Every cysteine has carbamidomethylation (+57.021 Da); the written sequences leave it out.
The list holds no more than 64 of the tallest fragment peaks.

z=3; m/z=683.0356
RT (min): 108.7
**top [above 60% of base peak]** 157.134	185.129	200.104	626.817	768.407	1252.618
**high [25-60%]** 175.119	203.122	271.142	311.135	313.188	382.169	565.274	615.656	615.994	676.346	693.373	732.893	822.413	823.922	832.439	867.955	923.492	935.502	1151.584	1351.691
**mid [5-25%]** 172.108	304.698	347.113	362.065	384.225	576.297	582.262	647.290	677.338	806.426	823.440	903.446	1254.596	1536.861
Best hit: LAQAQALVTSELEKFQDR
Assignment confidence: 0.99
Modified residues: none
Chemical formula: C89H147N25O30
Monoisotopic mass: 2046.0746 Da
Mass error: +5.1 ppm
Explained intensity: 72%
Bond coverage: 13 of 17
Neutral mass: 2046.085 Da
Fragment annotation: 175.119 [y1], 565.274 [y4], 693.373 [y5], 822.413 [y6], 935.502 [y7], 1151.584 [y9], 576.297 [y9++], 1252.618 [y10], 626.817 [y10++], 1351.691 [y11], 676.346 [y11++], 732.893 [y12++], 768.407 [y13++], 832.439 [y14++], 867.955 [y15++], 185.129 [b2], 313.188 [b3], 384.225 [b4], 823.440 [y14-H2O++], 823.922 [y14-NH3++], 157.134 [a2], 172.108 [internal AQ-CO], 200.104 [internal AQ], 271.142 [internal AQA]

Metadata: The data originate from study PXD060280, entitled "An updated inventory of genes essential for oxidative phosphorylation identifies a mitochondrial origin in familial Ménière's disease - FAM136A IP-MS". The sample comes from Homo sapiens. Proteolysis: trypsin. Spectra were recorded on Orbitrap Exploris 480 using HCD fragmentation.